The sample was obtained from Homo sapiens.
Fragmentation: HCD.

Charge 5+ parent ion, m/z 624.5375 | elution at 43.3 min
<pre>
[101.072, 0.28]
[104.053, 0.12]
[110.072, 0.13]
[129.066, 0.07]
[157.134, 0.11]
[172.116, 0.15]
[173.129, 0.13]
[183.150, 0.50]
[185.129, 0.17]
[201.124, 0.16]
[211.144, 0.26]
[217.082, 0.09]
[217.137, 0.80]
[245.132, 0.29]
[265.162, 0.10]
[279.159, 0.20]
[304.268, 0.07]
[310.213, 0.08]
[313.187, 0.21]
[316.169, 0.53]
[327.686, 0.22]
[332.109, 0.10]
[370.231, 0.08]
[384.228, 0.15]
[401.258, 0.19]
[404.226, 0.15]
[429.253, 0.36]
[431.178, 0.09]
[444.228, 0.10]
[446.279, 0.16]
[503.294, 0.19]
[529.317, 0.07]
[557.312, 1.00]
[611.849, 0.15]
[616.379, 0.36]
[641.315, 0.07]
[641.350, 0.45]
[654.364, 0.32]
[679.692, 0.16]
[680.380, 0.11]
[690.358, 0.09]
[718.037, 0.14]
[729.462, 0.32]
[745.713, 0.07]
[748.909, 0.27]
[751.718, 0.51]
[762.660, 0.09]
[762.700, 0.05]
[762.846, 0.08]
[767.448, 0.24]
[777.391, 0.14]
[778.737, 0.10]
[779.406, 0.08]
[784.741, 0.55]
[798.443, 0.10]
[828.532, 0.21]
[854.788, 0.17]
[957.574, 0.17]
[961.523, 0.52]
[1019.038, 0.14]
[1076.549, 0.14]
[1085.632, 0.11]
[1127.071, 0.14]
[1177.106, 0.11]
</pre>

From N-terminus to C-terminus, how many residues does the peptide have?
Number of residues: 27.

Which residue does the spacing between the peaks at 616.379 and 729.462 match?
Here the gap is 113.083, a match for leucine or isoleucine (L/I) with its residue mass of 113.084.

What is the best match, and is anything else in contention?
MIALQPLVTDDPTQVHHHQEVILVQTR, 0.99

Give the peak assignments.
imm Q = 101.072, imm M = 104.053, imm H = 110.072, internal IA-CO = 157.134, internal VT-CO = 173.129, internal PL-CO = 183.150, internal IA = 185.129, internal VT = 201.124, internal PL = 211.144, internal TD = 217.082, a2 = 217.137, b2 = 245.132, internal PLV = 310.213, internal ALQ = 313.187, b3 = 316.169, internal TDD = 332.109, a4 = 401.258, y3 = 404.226, b4 = 429.253, internal VTDD = 431.178, y4 = 503.294, a5 = 529.317, b5 = 557.312, y10^2+ = 611.849, y5 = 616.379, internal PLVTDD = 641.315, y16^3+ = 641.350, b6 = 654.364, y17^3+ = 679.692, y11^2+ = 680.380, y18^3+ = 718.037, y6 = 729.462, y12^2+ = 748.909, y19^3+ = 751.718, b7 = 767.448, y20^3+ = 784.741, y13^2+ = 798.443, y7 = 828.532, y22^3+ = 854.788, y8 = 957.574, y16^2+ = 961.523, y17^2+ = 1019.038, y18^2+ = 1076.549, y9 = 1085.632, y19^2+ = 1127.071

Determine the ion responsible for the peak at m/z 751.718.
The m/z 751.718 peak is y19^3+, meaning the last 19 residues (TDDPTQVHHHQEVILVQTR), charge 3+.

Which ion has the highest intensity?
The peak at m/z 557.312 comes from b5, that is, the first 5 residues (MIALQ), charge 1+.